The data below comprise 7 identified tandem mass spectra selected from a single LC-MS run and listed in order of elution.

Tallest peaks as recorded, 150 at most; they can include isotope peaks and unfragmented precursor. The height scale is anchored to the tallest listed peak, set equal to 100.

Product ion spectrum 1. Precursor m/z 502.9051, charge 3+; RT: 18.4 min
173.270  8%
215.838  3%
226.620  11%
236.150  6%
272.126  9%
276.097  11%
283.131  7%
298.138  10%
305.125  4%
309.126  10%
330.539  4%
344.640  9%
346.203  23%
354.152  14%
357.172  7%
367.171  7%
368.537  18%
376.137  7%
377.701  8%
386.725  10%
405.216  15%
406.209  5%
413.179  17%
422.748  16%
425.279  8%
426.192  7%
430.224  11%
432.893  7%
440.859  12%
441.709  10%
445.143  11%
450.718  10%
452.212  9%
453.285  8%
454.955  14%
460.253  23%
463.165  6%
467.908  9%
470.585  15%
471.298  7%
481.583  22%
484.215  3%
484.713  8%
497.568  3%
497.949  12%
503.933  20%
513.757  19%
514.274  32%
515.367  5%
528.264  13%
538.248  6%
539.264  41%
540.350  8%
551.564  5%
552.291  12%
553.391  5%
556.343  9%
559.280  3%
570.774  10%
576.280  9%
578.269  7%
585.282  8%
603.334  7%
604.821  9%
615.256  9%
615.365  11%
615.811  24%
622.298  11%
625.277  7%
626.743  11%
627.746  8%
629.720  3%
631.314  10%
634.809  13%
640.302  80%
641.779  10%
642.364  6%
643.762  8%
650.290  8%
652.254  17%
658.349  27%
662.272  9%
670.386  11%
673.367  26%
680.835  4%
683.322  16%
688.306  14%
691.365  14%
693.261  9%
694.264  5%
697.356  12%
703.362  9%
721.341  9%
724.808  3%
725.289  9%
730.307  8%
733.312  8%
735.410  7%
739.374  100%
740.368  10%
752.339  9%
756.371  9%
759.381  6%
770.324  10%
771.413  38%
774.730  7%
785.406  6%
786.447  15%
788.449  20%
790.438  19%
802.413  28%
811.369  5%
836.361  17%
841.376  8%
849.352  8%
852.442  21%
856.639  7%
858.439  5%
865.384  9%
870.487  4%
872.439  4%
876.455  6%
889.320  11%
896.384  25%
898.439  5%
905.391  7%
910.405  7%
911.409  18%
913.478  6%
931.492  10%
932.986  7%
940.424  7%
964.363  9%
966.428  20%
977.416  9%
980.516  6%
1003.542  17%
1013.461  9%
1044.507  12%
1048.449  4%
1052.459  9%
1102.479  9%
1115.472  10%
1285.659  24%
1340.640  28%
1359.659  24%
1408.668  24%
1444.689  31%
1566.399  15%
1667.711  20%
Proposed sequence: M[Oxidation]EWNKEAAANAQK
Est. probability: 0.90
Runners-up: nothing close
Peak assignments:
802.413 y8
673.367 y7
1359.659 y12
615.811 y11²⁺
346.203 y3
460.253 y4
344.640 b5-NH3²⁺
905.391 b7
463.165 b3
913.478 y9-NH3

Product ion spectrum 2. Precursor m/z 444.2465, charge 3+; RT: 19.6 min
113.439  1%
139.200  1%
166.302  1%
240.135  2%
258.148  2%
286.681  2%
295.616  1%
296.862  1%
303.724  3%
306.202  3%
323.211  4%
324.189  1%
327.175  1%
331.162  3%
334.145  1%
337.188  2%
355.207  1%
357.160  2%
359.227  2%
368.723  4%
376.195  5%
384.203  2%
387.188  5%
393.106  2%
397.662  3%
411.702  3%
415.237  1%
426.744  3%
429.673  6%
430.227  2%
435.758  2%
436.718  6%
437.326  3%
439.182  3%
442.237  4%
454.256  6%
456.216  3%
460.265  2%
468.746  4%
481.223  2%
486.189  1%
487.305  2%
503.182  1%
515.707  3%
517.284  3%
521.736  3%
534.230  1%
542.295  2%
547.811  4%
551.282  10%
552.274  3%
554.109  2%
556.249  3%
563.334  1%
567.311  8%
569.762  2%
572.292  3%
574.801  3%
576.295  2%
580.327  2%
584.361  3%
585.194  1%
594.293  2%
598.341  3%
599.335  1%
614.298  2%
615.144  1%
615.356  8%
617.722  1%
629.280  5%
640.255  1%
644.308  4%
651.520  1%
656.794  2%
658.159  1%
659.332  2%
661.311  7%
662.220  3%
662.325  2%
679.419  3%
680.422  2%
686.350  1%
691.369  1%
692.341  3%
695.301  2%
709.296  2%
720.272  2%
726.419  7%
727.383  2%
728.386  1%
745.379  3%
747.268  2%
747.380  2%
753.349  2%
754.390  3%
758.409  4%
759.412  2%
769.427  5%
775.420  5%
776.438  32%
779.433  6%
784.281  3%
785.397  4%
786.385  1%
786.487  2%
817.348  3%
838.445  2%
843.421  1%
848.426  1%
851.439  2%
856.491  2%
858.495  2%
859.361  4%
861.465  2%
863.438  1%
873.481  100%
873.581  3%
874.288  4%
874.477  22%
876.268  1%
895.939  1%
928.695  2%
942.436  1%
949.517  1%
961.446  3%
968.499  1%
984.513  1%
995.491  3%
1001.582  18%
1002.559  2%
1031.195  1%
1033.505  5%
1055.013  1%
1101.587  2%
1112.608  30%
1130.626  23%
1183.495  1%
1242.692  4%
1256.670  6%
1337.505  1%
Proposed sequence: TVEKPPKFQEK
Est. probability: 0.99
Runners-up: nothing close
Peak assignments:
873.481 y7
776.438 y6
1112.608 y9-H2O
1130.626 y9
874.477 y7 iso1
1001.582 y8
551.282 y4
615.356 y10²⁺
387.188 y3-NH3
758.409 y6-H2O
323.211 int. KPP
598.341 int. PPKFQ
759.412 y6-H2O iso1
727.383 int. PPKFQE
258.148 y2-H2O
728.386 int. PPKFQE iso1

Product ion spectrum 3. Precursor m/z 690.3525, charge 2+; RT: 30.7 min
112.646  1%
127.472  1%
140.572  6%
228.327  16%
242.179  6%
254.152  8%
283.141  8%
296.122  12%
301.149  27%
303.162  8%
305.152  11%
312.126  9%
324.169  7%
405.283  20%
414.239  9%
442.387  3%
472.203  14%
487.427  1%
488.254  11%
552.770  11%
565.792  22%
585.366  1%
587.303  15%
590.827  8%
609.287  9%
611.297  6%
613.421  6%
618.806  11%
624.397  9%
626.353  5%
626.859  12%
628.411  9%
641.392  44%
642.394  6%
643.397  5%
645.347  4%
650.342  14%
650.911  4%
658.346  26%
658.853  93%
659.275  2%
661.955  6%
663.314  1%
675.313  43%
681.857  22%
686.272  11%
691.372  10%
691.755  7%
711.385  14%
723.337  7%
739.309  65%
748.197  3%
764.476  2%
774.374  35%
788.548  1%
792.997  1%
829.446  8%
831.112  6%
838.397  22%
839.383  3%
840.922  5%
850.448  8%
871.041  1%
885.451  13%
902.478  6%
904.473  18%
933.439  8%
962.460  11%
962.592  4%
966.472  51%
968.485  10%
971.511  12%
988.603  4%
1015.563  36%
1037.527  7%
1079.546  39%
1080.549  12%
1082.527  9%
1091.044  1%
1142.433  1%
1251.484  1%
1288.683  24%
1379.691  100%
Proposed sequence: NSVIKVPM[Oxidation]M[Oxidation]NSK
Est. probability: 0.90
Runners-up: nothing close
Peak assignments:
1379.691 precursor
739.309 y6
966.472 y8
641.392 b6
675.313 y6-CH4SO
1079.546 y9
1015.563 y9-CH4SO
774.374 y7-CH4SO
301.149 b3
1080.549 y9 iso1
414.239 b4
283.141 b3-H2O
902.478 y8-CH4SO
642.394 b6 iso1
643.397 b6 iso2

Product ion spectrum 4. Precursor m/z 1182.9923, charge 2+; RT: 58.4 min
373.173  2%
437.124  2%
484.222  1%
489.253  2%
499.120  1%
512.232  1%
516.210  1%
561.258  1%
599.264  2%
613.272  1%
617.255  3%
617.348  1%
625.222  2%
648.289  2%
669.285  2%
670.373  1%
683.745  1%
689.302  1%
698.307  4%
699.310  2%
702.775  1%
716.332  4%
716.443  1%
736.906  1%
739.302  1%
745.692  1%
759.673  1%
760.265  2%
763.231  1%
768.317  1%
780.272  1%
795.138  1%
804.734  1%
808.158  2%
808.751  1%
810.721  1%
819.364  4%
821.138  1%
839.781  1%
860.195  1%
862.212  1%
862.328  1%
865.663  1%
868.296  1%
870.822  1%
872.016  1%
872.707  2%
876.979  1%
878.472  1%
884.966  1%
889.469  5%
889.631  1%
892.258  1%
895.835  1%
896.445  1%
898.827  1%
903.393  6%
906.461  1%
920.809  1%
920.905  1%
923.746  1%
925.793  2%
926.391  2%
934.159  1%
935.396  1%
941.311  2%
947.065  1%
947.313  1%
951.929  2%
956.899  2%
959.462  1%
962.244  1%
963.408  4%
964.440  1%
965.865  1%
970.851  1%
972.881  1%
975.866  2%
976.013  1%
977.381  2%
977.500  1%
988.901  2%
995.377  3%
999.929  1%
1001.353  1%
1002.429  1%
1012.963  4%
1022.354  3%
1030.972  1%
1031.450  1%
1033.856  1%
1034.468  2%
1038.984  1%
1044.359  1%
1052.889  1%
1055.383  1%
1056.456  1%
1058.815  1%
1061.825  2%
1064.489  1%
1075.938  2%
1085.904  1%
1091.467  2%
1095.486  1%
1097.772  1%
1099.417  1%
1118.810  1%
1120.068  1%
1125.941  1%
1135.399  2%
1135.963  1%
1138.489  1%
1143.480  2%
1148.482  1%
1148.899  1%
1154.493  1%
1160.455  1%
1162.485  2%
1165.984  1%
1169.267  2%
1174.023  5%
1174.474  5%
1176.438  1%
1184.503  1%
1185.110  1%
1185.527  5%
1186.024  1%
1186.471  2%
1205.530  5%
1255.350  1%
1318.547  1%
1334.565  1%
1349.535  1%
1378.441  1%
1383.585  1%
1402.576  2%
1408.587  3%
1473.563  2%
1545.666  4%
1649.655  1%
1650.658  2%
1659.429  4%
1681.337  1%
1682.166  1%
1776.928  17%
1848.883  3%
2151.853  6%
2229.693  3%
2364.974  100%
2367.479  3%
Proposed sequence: DVWDTVGEEEGGGAGSGGGSEEGAR
Est. probability: 0.90
Runners-up: nothing close
Peak assignments:
2364.974 precursor
1174.474 precursor-NH3²⁺
1205.530 y15
716.332 b6
698.307 b6-H2O
963.408 y11
819.364 y9
617.255 b5
1402.576 b14
699.310 b6-H2O iso1
1075.938 y23²⁺
648.289 y6
1034.468 y12
1091.467 y13
1650.658 y19 iso1
1649.655 y19
1031.450 b9
1160.455 b10
1148.482 y14
561.258 y5
1334.565 y16
516.210 b4

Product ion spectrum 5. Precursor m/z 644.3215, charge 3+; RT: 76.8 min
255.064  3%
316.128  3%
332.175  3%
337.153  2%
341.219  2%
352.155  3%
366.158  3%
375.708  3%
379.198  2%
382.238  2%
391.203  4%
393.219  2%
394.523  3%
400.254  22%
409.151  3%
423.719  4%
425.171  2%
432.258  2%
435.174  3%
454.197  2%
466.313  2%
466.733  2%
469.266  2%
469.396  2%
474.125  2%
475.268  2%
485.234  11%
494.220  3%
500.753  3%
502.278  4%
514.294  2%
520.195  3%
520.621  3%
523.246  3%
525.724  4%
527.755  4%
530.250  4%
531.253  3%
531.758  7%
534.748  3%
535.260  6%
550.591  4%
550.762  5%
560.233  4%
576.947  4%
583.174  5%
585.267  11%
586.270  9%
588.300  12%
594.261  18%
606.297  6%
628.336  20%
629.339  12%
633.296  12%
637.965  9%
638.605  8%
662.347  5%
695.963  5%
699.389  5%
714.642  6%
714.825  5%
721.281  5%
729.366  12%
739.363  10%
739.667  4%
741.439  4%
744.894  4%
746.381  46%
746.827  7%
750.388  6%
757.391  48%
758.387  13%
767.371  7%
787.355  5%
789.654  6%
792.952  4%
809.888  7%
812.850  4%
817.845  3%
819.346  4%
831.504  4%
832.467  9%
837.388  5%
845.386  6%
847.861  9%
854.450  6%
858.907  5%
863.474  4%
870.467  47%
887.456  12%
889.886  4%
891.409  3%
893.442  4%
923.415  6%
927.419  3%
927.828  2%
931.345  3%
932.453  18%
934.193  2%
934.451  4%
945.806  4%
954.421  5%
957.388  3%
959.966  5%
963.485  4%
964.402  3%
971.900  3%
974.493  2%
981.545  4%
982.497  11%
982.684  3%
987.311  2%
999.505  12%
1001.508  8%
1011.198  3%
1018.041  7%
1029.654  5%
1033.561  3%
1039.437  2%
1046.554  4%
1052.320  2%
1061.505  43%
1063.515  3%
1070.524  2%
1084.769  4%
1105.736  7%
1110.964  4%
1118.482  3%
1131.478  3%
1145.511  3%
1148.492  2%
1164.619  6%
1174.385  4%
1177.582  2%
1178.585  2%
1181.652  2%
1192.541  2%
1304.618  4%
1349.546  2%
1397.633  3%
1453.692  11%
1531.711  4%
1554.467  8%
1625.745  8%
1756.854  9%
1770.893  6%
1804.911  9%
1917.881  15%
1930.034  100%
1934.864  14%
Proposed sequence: KGFNEGLWEIENNPGVK
Est. probability: 0.90
Runners-up: nothing close
Peak assignments:
757.391 y7
870.467 y8
746.381 b7
1061.505 b9
400.254 y4
628.336 y6
932.453 b8
999.505 y9
629.339 y6 iso1
633.296 b6
739.363 y7-H2O
1531.711 b13
379.198 y7²⁺
466.733 b8²⁺
514.294 y5

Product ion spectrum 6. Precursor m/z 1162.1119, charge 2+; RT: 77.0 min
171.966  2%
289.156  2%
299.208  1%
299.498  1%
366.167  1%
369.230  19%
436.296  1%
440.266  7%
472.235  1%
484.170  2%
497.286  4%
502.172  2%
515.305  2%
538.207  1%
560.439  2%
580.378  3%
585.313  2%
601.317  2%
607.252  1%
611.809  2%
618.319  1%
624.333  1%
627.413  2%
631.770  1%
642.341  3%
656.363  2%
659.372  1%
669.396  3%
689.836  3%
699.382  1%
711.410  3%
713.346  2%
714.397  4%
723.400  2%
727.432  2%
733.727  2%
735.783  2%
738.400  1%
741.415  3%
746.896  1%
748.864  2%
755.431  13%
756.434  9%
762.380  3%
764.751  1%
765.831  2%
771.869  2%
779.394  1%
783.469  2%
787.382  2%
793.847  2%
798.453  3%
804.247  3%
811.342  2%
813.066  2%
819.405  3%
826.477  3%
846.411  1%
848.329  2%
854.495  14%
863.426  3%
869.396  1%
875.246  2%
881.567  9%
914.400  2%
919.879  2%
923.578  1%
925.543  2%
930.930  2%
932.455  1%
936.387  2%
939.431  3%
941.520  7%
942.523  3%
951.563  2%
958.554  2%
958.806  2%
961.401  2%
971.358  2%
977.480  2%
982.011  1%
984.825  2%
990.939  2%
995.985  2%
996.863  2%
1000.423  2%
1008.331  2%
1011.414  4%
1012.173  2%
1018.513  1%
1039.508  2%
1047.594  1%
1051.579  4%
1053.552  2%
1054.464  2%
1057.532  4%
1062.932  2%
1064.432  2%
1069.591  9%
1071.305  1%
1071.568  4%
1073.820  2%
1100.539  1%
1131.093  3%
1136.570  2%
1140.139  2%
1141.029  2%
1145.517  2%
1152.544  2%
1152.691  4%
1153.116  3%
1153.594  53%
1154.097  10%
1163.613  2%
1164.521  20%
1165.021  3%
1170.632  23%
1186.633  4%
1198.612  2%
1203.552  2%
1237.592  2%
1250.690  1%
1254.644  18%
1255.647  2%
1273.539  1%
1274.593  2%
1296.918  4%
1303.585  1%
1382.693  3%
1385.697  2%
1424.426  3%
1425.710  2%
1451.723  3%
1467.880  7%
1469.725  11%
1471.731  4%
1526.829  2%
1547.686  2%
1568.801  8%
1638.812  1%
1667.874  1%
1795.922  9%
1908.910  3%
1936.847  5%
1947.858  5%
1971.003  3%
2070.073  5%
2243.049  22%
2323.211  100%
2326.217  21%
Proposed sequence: LAAAISEVVSQTPASTTQAGAPPR
Est. probability: 0.90
Runners-up: nothing close
Peak assignments:
2323.211 precursor
1153.594 y12
1170.632 b12
369.230 y3
1254.644 y13
854.495 b9
755.431 b8
1469.725 y15
1069.591 b11
756.434 b8 iso1
1568.801 y16
941.520 b10
440.266 y4
497.286 y5
1051.579 b11-H2O
1382.693 y14
1153.116 precursor-H2O²⁺
942.523 b10 iso1
1451.723 y15-H2O
727.432 a8
1237.592 y13-NH3
1039.508 y11-NH3
656.363 b7
1136.570 y12-NH3
1255.647 y13 iso1
1526.829 b16
1667.874 y17

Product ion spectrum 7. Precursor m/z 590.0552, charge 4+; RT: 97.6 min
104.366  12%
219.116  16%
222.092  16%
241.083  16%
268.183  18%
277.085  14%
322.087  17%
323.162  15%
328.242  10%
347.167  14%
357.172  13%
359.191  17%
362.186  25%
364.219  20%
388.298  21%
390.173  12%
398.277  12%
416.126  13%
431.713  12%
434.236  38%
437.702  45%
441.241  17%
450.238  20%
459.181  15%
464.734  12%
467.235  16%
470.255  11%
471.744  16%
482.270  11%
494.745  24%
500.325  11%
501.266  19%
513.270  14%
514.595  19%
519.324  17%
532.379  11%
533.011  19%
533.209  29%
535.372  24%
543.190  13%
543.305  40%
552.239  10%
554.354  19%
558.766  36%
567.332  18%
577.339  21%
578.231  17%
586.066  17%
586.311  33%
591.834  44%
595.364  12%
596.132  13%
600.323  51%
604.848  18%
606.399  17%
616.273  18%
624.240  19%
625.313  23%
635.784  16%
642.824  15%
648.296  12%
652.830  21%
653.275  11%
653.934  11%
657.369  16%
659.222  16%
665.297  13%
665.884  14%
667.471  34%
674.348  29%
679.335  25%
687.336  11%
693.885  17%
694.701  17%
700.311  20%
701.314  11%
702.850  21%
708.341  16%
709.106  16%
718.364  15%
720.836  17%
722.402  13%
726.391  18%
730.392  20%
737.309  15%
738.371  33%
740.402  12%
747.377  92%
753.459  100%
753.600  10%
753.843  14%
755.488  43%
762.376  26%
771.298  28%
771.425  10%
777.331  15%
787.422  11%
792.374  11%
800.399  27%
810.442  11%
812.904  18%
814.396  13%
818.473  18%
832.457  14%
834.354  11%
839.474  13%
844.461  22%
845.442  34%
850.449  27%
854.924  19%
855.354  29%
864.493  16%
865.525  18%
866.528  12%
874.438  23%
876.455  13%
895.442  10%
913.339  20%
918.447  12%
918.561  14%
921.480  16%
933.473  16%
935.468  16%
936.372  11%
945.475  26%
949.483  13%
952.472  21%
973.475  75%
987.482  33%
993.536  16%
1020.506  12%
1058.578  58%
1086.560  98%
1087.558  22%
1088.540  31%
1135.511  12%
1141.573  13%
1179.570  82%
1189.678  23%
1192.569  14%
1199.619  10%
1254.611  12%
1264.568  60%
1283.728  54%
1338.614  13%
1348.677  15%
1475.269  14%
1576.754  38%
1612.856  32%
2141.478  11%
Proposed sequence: VLHEEHVELLM[Oxidation]EEFAFLKK
Est. probability: 0.99
Runners-up: nothing close
Peak assignments:
753.459 y6
1086.560 b9
973.475 b8
600.323 b10²⁺
738.371 b12²⁺
1612.856 y13
945.475 a8
1087.558 b9 iso1
388.298 y3
268.183 y4²⁺
606.399 y5
993.536 y8-H2O
864.493 y7-H2O
1141.573 y9-NH3

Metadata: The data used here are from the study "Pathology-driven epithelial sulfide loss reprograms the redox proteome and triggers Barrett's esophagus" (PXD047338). Organism(s): Homo sapiens. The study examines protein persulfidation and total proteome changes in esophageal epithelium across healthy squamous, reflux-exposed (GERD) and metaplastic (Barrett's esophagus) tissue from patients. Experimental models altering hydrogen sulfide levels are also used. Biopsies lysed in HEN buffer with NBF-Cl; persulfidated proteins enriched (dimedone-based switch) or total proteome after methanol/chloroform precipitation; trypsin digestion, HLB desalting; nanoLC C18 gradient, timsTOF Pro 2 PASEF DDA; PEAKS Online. Proteins were subjected to digestion with trypsin. Acquisition instrument: timsTOF Pro 2.